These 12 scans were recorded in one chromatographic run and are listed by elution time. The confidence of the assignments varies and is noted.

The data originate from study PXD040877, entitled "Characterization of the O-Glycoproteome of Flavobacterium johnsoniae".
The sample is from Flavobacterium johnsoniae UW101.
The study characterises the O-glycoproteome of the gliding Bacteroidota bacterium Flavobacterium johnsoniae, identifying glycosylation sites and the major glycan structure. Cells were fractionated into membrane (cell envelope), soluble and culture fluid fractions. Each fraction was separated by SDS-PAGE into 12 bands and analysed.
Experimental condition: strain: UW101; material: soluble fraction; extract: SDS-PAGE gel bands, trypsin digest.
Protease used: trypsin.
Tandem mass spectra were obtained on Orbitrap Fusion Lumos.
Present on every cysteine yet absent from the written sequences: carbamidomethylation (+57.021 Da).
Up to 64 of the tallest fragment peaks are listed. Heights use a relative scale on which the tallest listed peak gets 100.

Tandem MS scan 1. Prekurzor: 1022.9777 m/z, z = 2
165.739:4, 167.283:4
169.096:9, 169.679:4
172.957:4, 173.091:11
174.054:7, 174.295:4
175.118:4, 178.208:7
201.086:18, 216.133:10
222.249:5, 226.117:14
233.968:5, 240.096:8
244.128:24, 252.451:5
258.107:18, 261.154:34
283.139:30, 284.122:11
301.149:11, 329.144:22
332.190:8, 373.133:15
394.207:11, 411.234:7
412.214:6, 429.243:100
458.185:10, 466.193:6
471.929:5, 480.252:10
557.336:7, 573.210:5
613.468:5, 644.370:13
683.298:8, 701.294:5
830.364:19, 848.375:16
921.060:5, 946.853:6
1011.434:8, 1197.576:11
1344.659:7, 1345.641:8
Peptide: AEQEDKFYEW(+3.99)ASKPANK, probability 85%
Formula: C91H133N23O31 | Intensity explained: 77% | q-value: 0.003
Peak identities: 169.10 internal-PA; 173.09 a2; 201.09 b2; 216.13 internal-SK; 240.10 internal-EQ-H2O; 244.13 y2-NH3; 258.11 internal-EQ; 261.15 y2; 283.14 internal-PAN; 301.15 a3; 329.14 b3; 332.19 y3; 373.13 internal-QED; 411.23 y4-H2O; 412.21 y4-NH3; 429.24 y4; 458.19 b4; 557.34 y5; 573.21 b5; 644.37 y6; 683.30 b6-H2O; 701.29 b11++; 830.36 b7-H2O; 848.38 b7; 1011.43 b8; 1197.58 y10; 1344.66 y11

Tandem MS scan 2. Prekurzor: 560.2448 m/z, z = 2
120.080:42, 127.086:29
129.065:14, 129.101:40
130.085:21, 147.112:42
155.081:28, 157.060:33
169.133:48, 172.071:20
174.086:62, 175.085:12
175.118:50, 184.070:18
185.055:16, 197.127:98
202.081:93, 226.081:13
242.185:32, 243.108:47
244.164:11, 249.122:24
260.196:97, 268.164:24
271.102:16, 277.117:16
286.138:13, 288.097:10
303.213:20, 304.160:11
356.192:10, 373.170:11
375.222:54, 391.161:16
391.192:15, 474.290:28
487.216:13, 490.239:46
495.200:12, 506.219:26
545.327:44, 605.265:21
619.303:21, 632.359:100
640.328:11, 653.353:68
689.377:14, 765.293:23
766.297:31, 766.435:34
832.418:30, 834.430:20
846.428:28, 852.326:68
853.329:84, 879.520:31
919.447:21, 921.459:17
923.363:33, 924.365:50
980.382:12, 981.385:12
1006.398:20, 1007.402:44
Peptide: (+26.02)-LGASCDWER, probability 85%
Intensity explained: 22% | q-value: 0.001
Peak identities: 169.13 a2; 175.12 y1; 197.13 b2; 268.16 b3; 304.16 y2; 490.24 y3; 605.27 y4; 765.29 y5; 852.33 y6; 923.36 y7; 980.38 y8; 981.39 y8 13C

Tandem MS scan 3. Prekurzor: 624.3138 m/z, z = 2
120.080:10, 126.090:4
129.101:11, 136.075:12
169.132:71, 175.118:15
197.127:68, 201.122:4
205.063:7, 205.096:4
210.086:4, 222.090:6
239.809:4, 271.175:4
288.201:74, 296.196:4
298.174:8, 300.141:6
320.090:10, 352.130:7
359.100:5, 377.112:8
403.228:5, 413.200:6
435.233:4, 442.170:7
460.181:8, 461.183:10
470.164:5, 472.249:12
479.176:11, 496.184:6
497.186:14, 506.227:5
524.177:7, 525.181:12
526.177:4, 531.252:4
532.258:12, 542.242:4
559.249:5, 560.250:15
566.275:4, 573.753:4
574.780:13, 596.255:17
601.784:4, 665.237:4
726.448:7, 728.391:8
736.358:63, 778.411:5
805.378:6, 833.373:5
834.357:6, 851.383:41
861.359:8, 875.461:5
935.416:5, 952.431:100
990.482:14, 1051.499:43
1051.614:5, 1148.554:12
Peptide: VPVTN(+0.98)GFEDLR, probability 99%
Formula: C55H86N14O19 | Intensity explained: 63% | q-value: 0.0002
Peak identities: 120.08 immonium F; 169.13 a2; 175.12 y1; 197.13 b2; 201.12 internal-VT; 205.10 internal-GF; 271.18 y2-NH3; 288.20 y2; 296.20 b3; 298.17 internal-PVT; 403.23 y3; 413.20 internal-PVTN(+0.98); 574.78 y10++; 736.36 y6; 833.37 y7-H2O; 834.36 y7-NH3; 851.38 y7; 952.43 y8; 1051.50 y9; 1148.55 y10

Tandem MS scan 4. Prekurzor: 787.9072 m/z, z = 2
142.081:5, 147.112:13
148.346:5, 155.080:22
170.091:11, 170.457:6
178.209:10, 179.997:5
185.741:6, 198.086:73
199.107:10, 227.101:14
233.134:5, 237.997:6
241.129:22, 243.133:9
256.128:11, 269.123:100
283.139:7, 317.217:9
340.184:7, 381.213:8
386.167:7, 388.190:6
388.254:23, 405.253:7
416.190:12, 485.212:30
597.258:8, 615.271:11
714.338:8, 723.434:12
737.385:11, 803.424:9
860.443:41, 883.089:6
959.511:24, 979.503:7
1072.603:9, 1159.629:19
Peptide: (+26.02)-NGAFSLVGGGDSVAAVK, probability 85%
Intensity explained: 64% | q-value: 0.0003
Peak identities: 147.11 y1; 170.09 a2; 198.09 b2; 241.13 a3; 269.12 b3; 317.22 y3; 388.25 y4; 416.19 b4; 485.21 b5-H2O; 803.42 y9; 860.44 y10; 959.51 y11; 1072.60 y12; 1159.63 y13

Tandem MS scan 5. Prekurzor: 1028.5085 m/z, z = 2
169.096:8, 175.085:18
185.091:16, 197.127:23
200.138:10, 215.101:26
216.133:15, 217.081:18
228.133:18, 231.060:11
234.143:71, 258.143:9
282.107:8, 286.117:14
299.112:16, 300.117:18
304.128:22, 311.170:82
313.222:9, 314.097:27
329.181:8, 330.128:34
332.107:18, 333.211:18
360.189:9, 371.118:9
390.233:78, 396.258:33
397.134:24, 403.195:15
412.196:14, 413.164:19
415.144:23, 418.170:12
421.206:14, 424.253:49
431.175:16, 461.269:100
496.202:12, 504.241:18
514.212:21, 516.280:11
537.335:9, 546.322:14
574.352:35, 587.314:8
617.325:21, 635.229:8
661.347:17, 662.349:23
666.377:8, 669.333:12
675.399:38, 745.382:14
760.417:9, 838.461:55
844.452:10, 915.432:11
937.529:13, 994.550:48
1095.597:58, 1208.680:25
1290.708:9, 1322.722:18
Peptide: VDDTTW(+15.99)NLTGVYTIAGVSK, probability 75%
Peak identities: 200.14 internal-NL-CO; 215.10 b2; 216.13 y2-H2O; 217.08 internal-DT; 228.13 internal-NL; 231.06 internal-DD; 234.14 y2; 258.14 internal-TGV; 286.12 internal-TW(+15.99)-H2O; 304.13 internal-TW(+15.99); 311.17 internal-NLT-H2O; 314.10 internal-DDT-H2O; 329.18 internal-NLT; 330.13 b3; 332.11 internal-DDT; 333.21 y3; 390.23 y4; 413.16 b4-H2O; 418.17 internal-TW(+15.99)N; 421.21 internal-TGVY; 431.18 b4; 461.27 y5; 514.21 b5-H2O; 574.35 y6; 675.40 y7; 838.46 y8; 937.53 y9; 994.55 y10; 1095.60 y11; 1208.68 y12; 1322.72 y13

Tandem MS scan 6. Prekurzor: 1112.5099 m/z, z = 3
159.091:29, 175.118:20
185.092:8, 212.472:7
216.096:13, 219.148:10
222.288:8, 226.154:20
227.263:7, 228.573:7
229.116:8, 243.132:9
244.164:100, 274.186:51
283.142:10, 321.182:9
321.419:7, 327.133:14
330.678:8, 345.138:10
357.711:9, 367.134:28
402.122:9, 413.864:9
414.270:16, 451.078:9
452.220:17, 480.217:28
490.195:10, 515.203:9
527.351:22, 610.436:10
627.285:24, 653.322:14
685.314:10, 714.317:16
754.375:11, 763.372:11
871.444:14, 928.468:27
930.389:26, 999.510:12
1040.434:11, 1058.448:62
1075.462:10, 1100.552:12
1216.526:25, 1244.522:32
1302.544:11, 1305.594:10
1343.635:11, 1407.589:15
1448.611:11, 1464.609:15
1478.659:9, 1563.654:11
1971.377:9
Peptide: HGGDIFSTDQWYGVGTGLTNETAGN(+0.98)NDLGIPK, probability 50%; else HGGDIFSTDQWYGVGTGLTNETAGNN(+0.98)DLGIPK, probability 45%
Localization is not certain.
Peak identities for the leading candidate: 159.09 immonium W; 216.10 internal-TN; 226.15 y2-H2O; 229.12 internal-DI; 244.16 y2; 345.14 internal-TDQ; 367.13 b4; 402.12 internal-GN(+0.98)ND; 414.27 y4; 452.22 a5; 480.22 b5; 527.35 y5; 627.29 b6; 714.32 b7; 871.44 y8; 928.47 y9; 930.39 b9; 999.51 y10; 1040.43 b10-H2O; 1058.45 b10; 1100.55 y11; 1216.53 a11; 1244.52 b11; 1343.64 y13; 1407.59 b12; 1464.61 b13

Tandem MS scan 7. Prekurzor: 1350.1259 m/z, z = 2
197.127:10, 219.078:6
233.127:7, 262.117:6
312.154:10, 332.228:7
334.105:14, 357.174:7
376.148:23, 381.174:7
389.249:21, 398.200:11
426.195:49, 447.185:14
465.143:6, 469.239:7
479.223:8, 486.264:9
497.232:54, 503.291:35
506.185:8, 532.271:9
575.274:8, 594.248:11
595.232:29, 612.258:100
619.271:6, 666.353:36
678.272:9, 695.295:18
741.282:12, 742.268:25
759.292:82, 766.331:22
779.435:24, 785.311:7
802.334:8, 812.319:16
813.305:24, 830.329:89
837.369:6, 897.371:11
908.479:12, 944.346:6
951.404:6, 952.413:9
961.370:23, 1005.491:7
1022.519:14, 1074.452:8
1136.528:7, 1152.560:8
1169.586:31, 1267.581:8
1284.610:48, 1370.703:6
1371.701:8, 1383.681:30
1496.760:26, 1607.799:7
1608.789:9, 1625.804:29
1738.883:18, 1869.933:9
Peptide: (+26.02)-LGDNADM(+15.99)AMIELVDFNELYNGGKK, probability 90%
Intensity explained: 89% | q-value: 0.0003
Peak identities: 197.13 b2; 219.08 internal-M(+15.99)A; 262.12 internal-FN; 312.15 b3; 332.23 y3; 334.11 internal-ADM(+15.99); 357.17 internal-NEL; 389.25 y4; 398.20 a4; 426.20 b4; 465.14 internal-DM(+15.99)AM; 469.24 a5; 479.22 b5-H2O; 486.26 y5-NH3; 497.23 b5; 503.29 y5; 506.19 internal-DFNE; 594.25 b6-H2O; 595.23 b6-NH3; 612.26 b6; 666.35 y6; 695.30 b7-CH4SO; 741.28 b7-H2O; 742.27 b7-NH3; 759.29 b7; 766.33 b8-CH4SO; 779.44 y7; 802.33 a8; 812.32 b8-H2O; 813.31 b8-NH3; 830.33 b8; 897.37 b9-CH4SO; 908.48 y8; 944.35 b9-NH3; 961.37 b9; 1005.49 y9-NH3; 1022.52 y9; 1074.45 b10; 1152.56 y10-NH3; 1169.59 y10; 1267.58 y11-NH3; 1284.61 y11; 1383.68 y12; 1496.76 y13; 1607.80 y14-H2O; 1608.79 y14-NH3; 1625.80 y14; 1738.88 y15; 1869.93 y16

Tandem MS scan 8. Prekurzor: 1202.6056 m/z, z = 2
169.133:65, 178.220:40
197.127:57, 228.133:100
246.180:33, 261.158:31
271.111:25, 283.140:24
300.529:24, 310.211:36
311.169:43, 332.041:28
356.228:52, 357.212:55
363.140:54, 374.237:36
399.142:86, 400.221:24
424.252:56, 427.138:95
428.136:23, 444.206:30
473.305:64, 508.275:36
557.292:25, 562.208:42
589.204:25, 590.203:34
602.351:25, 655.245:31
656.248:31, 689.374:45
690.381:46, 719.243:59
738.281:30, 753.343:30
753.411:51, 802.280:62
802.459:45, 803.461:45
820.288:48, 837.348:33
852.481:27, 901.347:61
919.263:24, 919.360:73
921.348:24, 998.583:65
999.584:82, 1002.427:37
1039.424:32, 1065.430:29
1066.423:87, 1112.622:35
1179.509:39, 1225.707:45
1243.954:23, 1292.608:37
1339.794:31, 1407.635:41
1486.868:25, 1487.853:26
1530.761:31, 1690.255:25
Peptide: (+27.99)-MNH(+15.99)YETVFILNPVLSEVQVK, probability 50%; else (+27.99)-M(+15.99)NHYETVFILNPVLSEVQVK, probability 30%
Localization is not certain.
Peak identities for the leading candidate: 169.13 internal-PV-CO; 197.13 internal-PV; 228.13 internal-LN; 246.18 y2; 261.16 internal-FI; 310.21 internal-PVL; 311.17 internal-NPV; 356.23 y3-H2O; 357.21 y3-NH3; 374.24 y3; 399.14 a3; 424.25 internal-LNPV; 427.14 b3; 444.21 internal-SEVQ; 473.31 y4; 562.21 a4; 590.20 b4; 602.35 y5; 689.37 y6; 719.24 b5; 802.28 b6-H2O; 802.46 y7; 803.46 y7 13C; 820.29 b6; 901.35 b7-H2O; 919.36 b7; 998.58 y9; 999.58 y9 13C; 1066.42 b8; 1112.62 y10; 1179.51 b9; 1225.71 y11

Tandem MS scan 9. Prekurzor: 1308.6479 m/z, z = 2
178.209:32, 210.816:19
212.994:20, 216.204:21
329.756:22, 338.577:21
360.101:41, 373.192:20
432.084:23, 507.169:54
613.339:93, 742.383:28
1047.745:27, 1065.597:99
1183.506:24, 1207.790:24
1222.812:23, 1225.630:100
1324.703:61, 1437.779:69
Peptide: N(+0.98)DEFIFGNQILVCPILEPNAVGR, probability 90%
Formula: C117H182N30O36S | Intensity explained: 69%
Peak identities: 360.10 b3; 373.19 internal-LVC; 507.17 b4; 613.34 y6; 742.38 y7; 1065.60 y10; 1225.63 y11; 1324.70 y12; 1437.78 y13

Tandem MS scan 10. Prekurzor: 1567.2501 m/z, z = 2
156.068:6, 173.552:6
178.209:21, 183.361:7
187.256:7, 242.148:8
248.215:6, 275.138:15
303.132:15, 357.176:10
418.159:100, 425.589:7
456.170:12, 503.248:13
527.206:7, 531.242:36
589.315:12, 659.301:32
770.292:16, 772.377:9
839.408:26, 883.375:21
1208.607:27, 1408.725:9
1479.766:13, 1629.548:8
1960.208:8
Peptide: (+26.02)-EFDIQIPDDQAENIATVGQAISYIEEAK, probability 40%
Peak identities: 242.15 internal-IQ; 275.14 a2; 303.13 b2; 357.18 internal-DIQ; 418.16 b3; 456.17 internal-PDDQ; 503.25 a4; 527.21 internal-PDDQA; 531.24 b4; 589.32 y5; 659.30 b5; 772.38 b6; 839.41 y7; 1208.61 y11; 1408.73 y13; 1479.77 y14

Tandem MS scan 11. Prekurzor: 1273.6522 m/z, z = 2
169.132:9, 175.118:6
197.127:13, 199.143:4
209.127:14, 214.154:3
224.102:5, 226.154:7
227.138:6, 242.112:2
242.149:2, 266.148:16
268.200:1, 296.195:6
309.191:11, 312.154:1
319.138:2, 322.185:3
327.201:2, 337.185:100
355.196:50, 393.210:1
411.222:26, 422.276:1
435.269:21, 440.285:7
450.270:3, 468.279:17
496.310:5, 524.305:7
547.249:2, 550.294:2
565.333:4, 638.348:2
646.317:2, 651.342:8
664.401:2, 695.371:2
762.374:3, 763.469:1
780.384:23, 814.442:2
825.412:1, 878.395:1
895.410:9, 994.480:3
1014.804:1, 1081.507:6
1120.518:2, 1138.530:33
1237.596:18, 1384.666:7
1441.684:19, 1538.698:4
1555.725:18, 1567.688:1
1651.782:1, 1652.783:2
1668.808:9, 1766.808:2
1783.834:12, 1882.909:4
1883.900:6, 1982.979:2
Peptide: (+26.02)-ISQIPVVDINGFVGSVDETDLFR, probability 90%
Intensity explained: 88% | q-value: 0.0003
Peak identities: 169.13 internal-PV-CO; 175.12 y1; 197.13 internal-PV; 199.14 a2; 209.13 b2-H2O; 214.15 internal-QI-CO; 227.14 b2; 242.15 internal-QI; 296.20 internal-PVV; 319.14 internal-NGF; 322.19 y2; 327.20 a3; 337.19 b3-H2O; 355.20 b3; 411.22 internal-PVVD; 435.27 y3; 440.29 a4; 450.27 b4-H2O; 468.28 b4; 524.31 internal-PVVDI; 550.29 y4; 565.33 b5; 638.35 internal-PVVDIN; 651.34 y5; 664.40 b6; 762.37 y6-H2O; 763.47 b7; 780.38 y6; 895.41 y7; 994.48 y8; 1081.51 y9; 1120.52 y10-H2O; 1138.53 y10; 1237.60 y11; 1384.67 y12; 1441.68 y13; 1538.70 y14-NH3; 1555.73 y14; 1651.78 y15-NH3; 1652.78 y15-NH3 13C; 1668.81 y15; 1766.81 y16-NH3; 1783.83 y16; 1882.91 y17; 1883.90 y17 13C

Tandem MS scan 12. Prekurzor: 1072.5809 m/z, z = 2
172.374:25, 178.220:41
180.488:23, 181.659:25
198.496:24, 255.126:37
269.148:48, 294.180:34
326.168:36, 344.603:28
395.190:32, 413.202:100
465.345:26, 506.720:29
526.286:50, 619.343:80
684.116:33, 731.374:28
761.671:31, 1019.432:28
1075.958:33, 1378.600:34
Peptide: (+26.02)-IESGLFGVAIGDALGVPVEFK, probability 40%
Peak identities: 269.15 b2; 294.18 y2; 326.17 internal-PVE; 395.19 b4-H2O; 413.20 b4; 526.29 b5; 619.34 y5